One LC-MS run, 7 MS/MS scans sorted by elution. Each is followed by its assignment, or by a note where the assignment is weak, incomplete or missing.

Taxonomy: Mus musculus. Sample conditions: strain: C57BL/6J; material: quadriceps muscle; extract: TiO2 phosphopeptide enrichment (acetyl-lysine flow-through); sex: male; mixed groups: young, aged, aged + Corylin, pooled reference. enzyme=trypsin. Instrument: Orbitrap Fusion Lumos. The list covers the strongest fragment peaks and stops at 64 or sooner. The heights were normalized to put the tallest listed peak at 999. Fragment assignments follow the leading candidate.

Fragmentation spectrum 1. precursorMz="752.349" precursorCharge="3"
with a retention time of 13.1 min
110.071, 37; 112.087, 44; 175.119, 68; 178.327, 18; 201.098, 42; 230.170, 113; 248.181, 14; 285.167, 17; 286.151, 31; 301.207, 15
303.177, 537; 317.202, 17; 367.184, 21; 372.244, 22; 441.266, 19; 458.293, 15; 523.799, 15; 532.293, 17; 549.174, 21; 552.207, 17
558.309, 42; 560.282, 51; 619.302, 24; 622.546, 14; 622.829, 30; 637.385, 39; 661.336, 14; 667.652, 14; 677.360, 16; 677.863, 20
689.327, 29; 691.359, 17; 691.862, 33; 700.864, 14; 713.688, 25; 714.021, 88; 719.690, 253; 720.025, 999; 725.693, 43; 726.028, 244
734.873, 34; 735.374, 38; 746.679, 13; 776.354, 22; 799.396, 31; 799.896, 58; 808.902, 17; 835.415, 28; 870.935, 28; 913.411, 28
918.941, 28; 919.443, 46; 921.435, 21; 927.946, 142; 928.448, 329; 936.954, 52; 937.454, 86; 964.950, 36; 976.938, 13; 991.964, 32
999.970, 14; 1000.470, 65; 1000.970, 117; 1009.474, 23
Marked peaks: [(175.12, "y1"), (303.18, "y2"), (776.35, "y7"), (913.41, "y8"), (317.20, "b1"), (560.28, "b4"), (689.33, "b5"), (523.80, "b6++"), (976.94, "b14++"), (285.17, "y2-H2O"), (286.15, "y2-NH3"), (558.31, "b7-H3PO4++"), (622.83, "b8-H3PO4++"), (691.36, "b9-H3PO4++"), (734.87, "b10-H3PO4++"), (799.40, "b11-H3PO4++"), (927.95, "b14-H3PO4++"), (532.29, "a4"), (661.34, "a5"), (719.69, "p-H3PO4+++"), (746.68, "p-NH3+++"), (110.07, "imm. H"), (112.09, "imm. R-NH3"), (230.17, "tag ion"), (735.37, "b10-H3PO4++ M+1"), (799.90, "b11-H3PO4++ M+1")]
Proposed peptides:
1. (tmt)-SGGEEK(tmt)S(ph)EHSEAADQR	0.98

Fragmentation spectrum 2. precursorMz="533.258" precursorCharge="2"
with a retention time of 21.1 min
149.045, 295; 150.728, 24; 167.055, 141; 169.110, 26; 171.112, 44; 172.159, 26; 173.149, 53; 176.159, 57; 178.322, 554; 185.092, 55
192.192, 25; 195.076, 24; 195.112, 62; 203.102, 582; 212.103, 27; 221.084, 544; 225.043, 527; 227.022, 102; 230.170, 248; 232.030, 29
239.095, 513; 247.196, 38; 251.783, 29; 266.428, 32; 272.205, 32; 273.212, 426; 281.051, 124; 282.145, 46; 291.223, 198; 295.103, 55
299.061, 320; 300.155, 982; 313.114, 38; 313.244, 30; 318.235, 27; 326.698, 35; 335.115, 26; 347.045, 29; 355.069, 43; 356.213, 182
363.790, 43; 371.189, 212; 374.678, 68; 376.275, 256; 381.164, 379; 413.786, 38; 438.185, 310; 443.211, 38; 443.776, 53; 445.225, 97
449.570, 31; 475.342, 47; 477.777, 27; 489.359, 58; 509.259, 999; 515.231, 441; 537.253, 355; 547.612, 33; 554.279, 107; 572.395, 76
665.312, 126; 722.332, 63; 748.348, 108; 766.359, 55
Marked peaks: [(203.10, "y2"), (300.16, "y3"), (381.16, "b1"), (438.19, "b2"), (537.25, "b3"), (665.31, "b4"), (766.36, "b5"), (185.09, "y2-H2O"), (282.15, "y3-H2O"), (748.35, "b5-H2O"), (509.26, "a3"), (230.17, "tag ion")]
Proposed peptides:
1. (tmt)-C(triox)GVQTPPS	0.90

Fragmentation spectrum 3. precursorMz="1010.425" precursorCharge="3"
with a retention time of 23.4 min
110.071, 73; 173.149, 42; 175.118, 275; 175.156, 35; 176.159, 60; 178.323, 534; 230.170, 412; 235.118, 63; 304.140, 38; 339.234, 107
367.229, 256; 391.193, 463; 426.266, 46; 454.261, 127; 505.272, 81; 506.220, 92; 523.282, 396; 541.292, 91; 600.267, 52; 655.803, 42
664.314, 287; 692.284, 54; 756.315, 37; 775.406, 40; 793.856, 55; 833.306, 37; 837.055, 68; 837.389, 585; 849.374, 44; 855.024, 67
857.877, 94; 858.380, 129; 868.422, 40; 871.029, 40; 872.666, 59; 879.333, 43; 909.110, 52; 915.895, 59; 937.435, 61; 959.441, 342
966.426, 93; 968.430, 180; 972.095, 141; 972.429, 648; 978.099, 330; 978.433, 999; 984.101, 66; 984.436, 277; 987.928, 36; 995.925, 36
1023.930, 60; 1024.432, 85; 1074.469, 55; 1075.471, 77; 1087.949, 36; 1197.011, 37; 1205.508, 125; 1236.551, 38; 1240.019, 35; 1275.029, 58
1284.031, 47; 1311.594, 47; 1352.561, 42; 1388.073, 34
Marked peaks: [(175.12, "y1"), (391.19, "y3"), (506.22, "y4"), (692.28, "y6"), (959.44, "y9"), (1074.47, "y10"), (664.31, "y12++"), (857.88, "y15++"), (367.23, "b1"), (454.26, "b2"), (541.29, "b3"), (775.41, "b5"), (655.80, "y12-NH3++"), (523.28, "b3-H2O"), (339.23, "a1"), (426.27, "a2"), (110.07, "imm. H"), (230.17, "tag ion"), (858.38, "y15++ M+1"), (1075.47, "y10 M+1")]
Proposed peptides:
1. (tmt)-HSSPHQS(ph)EDEEEPRDGPLGEDSER via the M+1 peak	0.75
2. (tmt)-HSSPHQ(deam)S(ph)EDEEEPRDGPLGEDSER	0.20
The 1 Da shift has two readings: isotope or deamidation.

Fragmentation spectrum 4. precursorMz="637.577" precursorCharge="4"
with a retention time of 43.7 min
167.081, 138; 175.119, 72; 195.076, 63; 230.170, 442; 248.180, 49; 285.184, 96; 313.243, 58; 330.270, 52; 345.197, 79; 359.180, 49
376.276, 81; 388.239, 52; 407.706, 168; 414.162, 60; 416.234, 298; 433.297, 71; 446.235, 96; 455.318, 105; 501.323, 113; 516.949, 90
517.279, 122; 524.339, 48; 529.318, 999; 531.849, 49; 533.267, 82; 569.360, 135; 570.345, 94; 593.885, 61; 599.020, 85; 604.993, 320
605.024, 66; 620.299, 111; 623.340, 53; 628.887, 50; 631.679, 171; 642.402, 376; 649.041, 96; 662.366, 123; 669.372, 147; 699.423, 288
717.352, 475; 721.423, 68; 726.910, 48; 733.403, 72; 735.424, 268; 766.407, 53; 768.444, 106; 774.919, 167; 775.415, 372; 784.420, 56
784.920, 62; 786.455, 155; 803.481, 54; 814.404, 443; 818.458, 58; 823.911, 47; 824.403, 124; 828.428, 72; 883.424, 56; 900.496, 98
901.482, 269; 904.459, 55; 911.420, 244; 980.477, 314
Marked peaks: [(175.12, "y1"), (446.24, "y4"), (533.27, "y5"), (620.30, "y6"), (717.35, "y7"), (359.18, "y7++"), (814.40, "y8"), (407.71, "y8++"), (823.91, "y13++"), (345.20, "b1"), (416.23, "b2"), (529.32, "b3"), (642.40, "b4"), (699.42, "b5"), (786.46, "b6"), (901.48, "b7"), (735.42, "b10++"), (883.42, "y9-H3PO4"), (980.48, "y10-H3PO4"), (669.37, "y11-H3PO4++"), (774.92, "y13-H3PO4++"), (904.46, "y16-H3PO4++"), (768.44, "b6-H2O"), (726.91, "b10-NH3++"), (818.46, "b12-H3PO4++"), (388.24, "a2"), (501.32, "a3"), (414.16, "int(SN(deam)PN)"), (455.32, "int(K(tmt)P)"), (569.36, "int(PNK(tmt))"), (230.17, "tag ion")]
Proposed peptides:
1. (tmt)-DALLGSN(deam)PNK(tmt)PS(ph)PPSSPSSR	0.50
2. (tmt)-DALLGSNPN(deam)K(tmt)PS(ph)PPSSPSSR	0.40

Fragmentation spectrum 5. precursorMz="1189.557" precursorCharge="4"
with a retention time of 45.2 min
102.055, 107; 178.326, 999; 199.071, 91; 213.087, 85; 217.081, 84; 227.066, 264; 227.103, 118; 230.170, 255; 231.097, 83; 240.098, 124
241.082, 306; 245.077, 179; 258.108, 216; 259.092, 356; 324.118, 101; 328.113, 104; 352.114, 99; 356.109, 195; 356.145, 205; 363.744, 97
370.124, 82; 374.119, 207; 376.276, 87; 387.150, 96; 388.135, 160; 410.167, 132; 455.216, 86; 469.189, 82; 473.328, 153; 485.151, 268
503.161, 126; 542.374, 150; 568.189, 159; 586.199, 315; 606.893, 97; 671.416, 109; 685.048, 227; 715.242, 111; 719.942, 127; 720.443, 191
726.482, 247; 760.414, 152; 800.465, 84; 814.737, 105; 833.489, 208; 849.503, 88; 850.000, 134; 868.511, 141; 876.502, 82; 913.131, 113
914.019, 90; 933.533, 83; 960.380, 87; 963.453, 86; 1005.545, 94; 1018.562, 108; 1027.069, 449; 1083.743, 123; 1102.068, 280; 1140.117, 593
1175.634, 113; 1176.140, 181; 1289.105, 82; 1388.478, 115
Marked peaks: [(376.28, "y1"), (473.33, "y2"), (726.48, "y4"), (363.74, "y4++"), (1083.74, "y5"), (542.37, "y5++"), (606.89, "y6++"), (671.42, "y7++"), (849.50, "y10++"), (914.02, "y11++"), (102.06, "imm. E"), (230.17, "tag ion"), (850.00, "y10++ M+1")]
Proposed peptides:
1. (tmt)-SDEETEQVEEQYEEEEEAQEEEEVQEEEK(tmt)PRPK(tmt) via the M+1 peak	0.75
2. (tmt)-SDEETEQ(deam)VEEQYEEEEEAQEEEEVQEEEK(tmt)PRPK(tmt)	0.05
3. (tmt)-SDEETEQVEEQ(deam)YEEEEEAQEEEEVQEEEK(tmt)PRPK(tmt)	0.05
The 1 Da shift has two readings: isotope or deamidation.

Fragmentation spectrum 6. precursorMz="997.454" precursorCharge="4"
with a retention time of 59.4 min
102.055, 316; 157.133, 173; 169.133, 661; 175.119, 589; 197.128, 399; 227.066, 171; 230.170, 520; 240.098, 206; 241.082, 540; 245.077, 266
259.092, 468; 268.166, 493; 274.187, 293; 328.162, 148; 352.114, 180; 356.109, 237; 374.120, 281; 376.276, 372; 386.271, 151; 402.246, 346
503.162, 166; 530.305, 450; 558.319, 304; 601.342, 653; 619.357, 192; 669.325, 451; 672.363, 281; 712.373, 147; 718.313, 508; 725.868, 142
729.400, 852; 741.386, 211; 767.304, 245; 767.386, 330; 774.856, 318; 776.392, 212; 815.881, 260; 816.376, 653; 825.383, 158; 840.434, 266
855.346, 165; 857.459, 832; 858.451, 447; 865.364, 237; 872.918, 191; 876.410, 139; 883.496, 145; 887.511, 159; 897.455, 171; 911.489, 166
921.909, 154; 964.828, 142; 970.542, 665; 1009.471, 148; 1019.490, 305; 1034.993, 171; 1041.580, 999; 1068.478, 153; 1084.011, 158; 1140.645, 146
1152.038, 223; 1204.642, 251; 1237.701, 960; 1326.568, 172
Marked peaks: [(175.12, "y1"), (274.19, "y2"), (402.25, "y3"), (530.31, "y4"), (601.34, "y5"), (729.40, "y6"), (857.46, "y7"), (970.54, "y8"), (1041.58, "y9"), (1140.65, "y10"), (1237.70, "y11"), (619.36, "y11++"), (386.27, "b1"), (558.32, "b3"), (672.36, "b4"), (1009.47, "b7"), (712.37, "y6-NH3"), (840.43, "y7-NH3"), (741.39, "b5-H3PO4"), (911.49, "b7-H3PO4"), (718.31, "b12-H2O++"), (774.86, "b13-H2O++"), (825.38, "b14-H3PO4++"), (865.36, "b14-H2O++"), (921.91, "b15-H2O++"), (1068.48, "b18-H3PO4++"), (1326.57, "b22-H3PO4++"), (169.13, "int(PV-CO)"), (197.13, "int(PV)"), (227.07, "int(ED-H2O)"), (241.08, "int(EE-H2O)"), (245.08, "int(ED)"), (259.09, "int(EE)"), (268.17, "int(PVA)"), (328.16, "int(QQA)"), (356.11, "int(EED-H2O)"), (374.12, "int(EED)"), (503.16, "int(EEDE)"), (102.06, "imm. E"), (230.17, "tag ion")]
Proposed peptides:
1. (tmt)-RGN(deam)NS(ph)AVGSNADLT(ph)IEEDEEEEPVALQQAQQVR	0.80
2. (tmt)-RGNN(deam)S(ph)AVGSNADLT(ph)IEEDEEEEPVALQQAQQVR	0.10

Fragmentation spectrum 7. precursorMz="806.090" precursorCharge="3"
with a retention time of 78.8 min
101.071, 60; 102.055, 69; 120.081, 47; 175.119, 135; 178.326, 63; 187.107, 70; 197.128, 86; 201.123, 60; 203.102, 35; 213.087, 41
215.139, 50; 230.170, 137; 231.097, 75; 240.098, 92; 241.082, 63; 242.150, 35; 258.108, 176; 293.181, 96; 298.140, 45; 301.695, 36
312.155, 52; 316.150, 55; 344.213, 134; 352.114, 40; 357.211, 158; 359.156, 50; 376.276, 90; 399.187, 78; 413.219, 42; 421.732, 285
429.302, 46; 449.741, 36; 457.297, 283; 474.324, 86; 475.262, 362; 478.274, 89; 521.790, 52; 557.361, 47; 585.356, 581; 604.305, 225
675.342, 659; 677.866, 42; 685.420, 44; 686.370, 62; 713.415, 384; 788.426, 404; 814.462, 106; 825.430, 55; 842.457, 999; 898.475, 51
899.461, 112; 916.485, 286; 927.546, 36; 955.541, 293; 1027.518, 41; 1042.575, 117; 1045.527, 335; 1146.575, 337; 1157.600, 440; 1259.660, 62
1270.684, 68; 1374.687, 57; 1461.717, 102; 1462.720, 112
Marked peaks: [(175.12, "y1"), (686.37, "y6"), (842.46, "y7"), (421.73, "y7++"), (955.54, "y8"), (478.27, "y8++"), (1042.58, "y9"), (521.79, "y9++"), (1027.52, "b15++"), (825.43, "y7-NH3"), (413.22, "y7-NH3++"), (230.17, "tag ion")]
Proposed peptides:
1. (tmt)-VS(ph)LRY(ph)VAPPSLRMPPSVR via the M+2 peak	0.25
2. (tmt)-VSLRY(ph)VAPPS(ph)LRMPPSVR via the M+2 peak	0.05
The site of the modification is ambiguous.